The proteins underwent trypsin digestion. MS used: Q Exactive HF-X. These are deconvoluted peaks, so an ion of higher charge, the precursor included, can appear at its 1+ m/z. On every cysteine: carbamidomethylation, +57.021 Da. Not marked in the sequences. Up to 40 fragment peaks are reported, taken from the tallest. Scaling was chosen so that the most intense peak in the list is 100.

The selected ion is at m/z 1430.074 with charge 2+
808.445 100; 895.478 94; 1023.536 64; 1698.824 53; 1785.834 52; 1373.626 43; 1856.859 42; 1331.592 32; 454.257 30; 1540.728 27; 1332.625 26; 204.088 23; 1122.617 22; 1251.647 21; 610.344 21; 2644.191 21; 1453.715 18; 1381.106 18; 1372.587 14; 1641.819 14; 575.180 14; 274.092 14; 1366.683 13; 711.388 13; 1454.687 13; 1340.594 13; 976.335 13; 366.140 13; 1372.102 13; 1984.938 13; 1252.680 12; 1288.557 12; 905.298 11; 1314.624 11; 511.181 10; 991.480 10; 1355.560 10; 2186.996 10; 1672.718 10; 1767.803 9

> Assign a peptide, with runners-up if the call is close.
M[Oxidation]GS[Phospho]DGESDQASGTSSDEVQSPTGVCLR[Label:13C(6)]
How sure: high

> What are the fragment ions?
808.45: y_7 | 895.48: y_8 | 1023.54: y_9 | 1698.82: y_16 | 1785.83: y_17 | 1856.86: y_18 | 454.26: y_3 | 1540.73: y_14 | 1122.62: y_10 | 1251.65: y_11 | 610.34: y_5 | 1453.72: y_13 | 1381.11: prec-98(2+) | 575.18: b_6-98 | 1366.68: y_12 | 711.39: y_6 | 976.34: b_10-98 | 1984.94: y_19 | 905.30: b_9-98 | 2187.00: y_21 | 1767.80: y_17-18